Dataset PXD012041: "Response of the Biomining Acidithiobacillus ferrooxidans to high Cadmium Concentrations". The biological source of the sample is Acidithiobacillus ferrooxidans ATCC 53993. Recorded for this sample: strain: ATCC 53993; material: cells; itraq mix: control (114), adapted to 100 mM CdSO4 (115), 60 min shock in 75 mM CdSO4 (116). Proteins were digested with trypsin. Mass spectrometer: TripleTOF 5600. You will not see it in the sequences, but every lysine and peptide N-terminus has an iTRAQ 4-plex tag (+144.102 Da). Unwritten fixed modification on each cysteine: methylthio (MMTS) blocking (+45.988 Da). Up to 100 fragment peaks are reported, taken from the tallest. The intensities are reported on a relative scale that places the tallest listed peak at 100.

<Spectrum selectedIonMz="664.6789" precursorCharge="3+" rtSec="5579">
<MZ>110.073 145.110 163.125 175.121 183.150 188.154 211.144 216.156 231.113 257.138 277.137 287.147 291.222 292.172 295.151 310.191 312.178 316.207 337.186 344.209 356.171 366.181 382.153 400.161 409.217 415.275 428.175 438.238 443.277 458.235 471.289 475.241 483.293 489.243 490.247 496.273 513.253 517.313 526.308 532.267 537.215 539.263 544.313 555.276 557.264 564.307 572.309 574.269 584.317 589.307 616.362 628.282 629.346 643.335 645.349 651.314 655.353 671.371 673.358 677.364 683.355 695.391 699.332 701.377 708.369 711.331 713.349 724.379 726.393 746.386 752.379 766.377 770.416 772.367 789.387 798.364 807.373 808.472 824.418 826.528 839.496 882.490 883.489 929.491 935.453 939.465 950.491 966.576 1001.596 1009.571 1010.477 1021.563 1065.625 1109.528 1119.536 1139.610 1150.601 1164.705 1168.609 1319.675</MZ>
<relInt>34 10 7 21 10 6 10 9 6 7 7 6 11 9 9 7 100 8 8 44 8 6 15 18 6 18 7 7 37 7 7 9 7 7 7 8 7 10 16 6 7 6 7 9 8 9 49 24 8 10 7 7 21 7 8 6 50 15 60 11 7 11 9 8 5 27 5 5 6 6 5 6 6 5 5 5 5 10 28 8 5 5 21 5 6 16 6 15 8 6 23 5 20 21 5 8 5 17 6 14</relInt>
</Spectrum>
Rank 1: AQVETPLVADIHFDHR - very strong, 99%
Modified residues: only the fixed ones
Molecular formula: C86[13C]3H138N25[15N]O26
Error: -9.9 ppm
Backbone bonds with an ion: 12 of 15
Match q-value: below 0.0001
Protein: 4-hydroxy-3-methylbut-2-en-1-yl diphosphate synthase (flavodoxin) (ispG, B5EJF3)
Fragment ions: y2 (312.178) | b5 (673.358) | b5-H2O (655.353) | b4 (572.309) | b2 (344.209) | b3 (443.277) | immonium H (110.073) | y6 (824.418) | y5 (711.331) | y4 (574.269) | y8 (1010.477) | y9 (1109.528) | y1 (175.121) | b7 (883.489) | HFD internal (400.161) | a3 (415.275) | y11 (1319.675) | PL-CO internal (183.150) | tag ion (145.110) | PL internal (211.144) | y9++ (555.276) | y2-NH3 (295.151) | b12-NH3++ (701.377) | y5++ (356.171) | PLVAD internal (496.273) | a2 (316.207) | a1 (188.154) | y13-H2O++ (766.377) | b6 (770.416) | b10-H2O (1150.601)